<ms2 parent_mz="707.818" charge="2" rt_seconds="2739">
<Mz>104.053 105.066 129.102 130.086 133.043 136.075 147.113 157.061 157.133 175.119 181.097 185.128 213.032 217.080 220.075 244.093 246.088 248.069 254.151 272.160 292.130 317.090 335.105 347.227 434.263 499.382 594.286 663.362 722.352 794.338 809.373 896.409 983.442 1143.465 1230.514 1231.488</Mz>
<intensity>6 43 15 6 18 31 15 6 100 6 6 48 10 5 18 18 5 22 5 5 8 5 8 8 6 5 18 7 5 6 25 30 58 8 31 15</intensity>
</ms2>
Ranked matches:
1. ALSC[Carbamidomethyl]SSSQC[Carbamidomethyl]SSLK (99%)
Mods: carbamidomethylation on C4 and carbamidomethylation on C9
Molecular formula: C54H95N17O23S2
Monoisotopic mass: 1413.6228 Da
Backbone bonds with an ion: 10 of 12
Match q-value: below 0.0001
From protein: Peptidase A1 domain-containing protein (LOC100789240, A0A0R0GAQ0)
Location: 175-187
Protein's organism: Glycine max
Neutral mass: 1413.621 Da
Identified fragments: 157.133 -> a2 | 983.442 -> y9 | 185.128 -> b2 | 1230.514 -> y11 | 896.409 -> y8 | 809.373 -> y7 | 248.069 -> int(SC[Carbamidomethyl]) | 133.043 -> C(cam) immonium | 594.286 -> y5 | 220.075 -> int(SC[Carbamidomethyl]-CO) | 147.113 -> y1 | 129.102 -> y1-H2O | 1143.465 -> y10 | 347.227 -> y3 | 130.086 -> y1-NH3 | 434.263 -> y4 | 722.352 -> y6 | 272.160 -> b3 | 254.151 -> b3-H2O

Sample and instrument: organism=Glycine max. The sample: material: leaf; setting: growth chamber, vermiculite; time: 28 days after planting. Cleavage enzyme: trypsin. Run on Q Exactive HF.